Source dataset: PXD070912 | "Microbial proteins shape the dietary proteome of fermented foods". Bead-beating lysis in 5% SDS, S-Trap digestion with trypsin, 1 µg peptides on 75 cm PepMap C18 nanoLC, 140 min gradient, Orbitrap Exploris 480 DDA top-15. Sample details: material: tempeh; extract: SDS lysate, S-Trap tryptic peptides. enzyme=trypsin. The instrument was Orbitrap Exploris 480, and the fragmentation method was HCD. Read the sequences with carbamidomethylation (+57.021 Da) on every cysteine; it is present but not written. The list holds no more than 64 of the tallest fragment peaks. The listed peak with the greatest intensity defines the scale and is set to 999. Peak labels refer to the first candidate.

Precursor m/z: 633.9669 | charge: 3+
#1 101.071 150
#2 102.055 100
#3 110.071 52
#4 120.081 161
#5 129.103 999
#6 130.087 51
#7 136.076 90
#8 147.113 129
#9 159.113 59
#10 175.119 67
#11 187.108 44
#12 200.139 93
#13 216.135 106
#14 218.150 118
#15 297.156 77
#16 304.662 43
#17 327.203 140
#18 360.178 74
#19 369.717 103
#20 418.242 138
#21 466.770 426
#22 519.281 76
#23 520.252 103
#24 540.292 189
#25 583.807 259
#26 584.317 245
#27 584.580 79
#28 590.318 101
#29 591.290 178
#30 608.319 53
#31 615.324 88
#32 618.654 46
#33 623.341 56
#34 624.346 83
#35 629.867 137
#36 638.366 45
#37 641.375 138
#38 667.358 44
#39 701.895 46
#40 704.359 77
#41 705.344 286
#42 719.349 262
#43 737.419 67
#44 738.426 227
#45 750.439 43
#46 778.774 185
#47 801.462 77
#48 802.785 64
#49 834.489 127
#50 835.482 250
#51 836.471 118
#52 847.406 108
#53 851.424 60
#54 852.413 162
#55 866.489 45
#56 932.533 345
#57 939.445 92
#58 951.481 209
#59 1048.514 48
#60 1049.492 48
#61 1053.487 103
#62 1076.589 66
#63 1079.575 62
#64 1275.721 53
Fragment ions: 101.071 immonium Q; 102.055 immonium E; 120.081 immonium F; 129.103 y1-H2O; 130.087 y1-NH3; 136.076 immonium Y; 147.113 y1; 200.139 y2-H2O; 218.150 y2; 360.178 b6(2+); 519.281 y5; 520.252 b4; 590.318 y6; 591.290 b5; 705.344 y7; 719.349 b6; 847.406 b7; 852.413 y8; 939.445 y9; 1053.487 y10
Suggested sequence: YRAEAQQNSFN(+0.98)ATEAAK
Confidence: 95%
Modifications: deamidation on N11; Elemental formula: C80H122N24O30; Theoretical neutral mass: 1898.8759 Da